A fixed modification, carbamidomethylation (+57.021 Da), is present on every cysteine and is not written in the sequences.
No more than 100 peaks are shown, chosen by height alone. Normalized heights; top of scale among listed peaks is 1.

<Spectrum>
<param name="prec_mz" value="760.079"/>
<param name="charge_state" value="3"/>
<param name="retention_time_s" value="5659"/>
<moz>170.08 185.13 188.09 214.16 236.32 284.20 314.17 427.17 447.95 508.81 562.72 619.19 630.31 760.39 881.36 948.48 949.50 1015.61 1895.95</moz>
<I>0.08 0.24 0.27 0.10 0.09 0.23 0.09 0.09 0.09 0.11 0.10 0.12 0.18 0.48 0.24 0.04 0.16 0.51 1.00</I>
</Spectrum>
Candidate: AIVVPAEENQPDPRFALANVK 60%
Neutral mass: 2277.215 Da
Peak assignments:
185.13 → b_2
284.20 → b_3
948.48 → y_17^2+
1015.61 → y_9
1895.95 → y_17

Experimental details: Species sampled: Salmonella enterica subsp. enterica serovar Typhimurium str. 14028S. Recorded for this sample: strain: 14028s (NCTC 12023); genotype: wild type; material: whole cell lysate; treatment: growth temperature 20 °C; medium: LB medium. Enzymatic digestion was performed using trypsin. Which instrument? Q Exactive.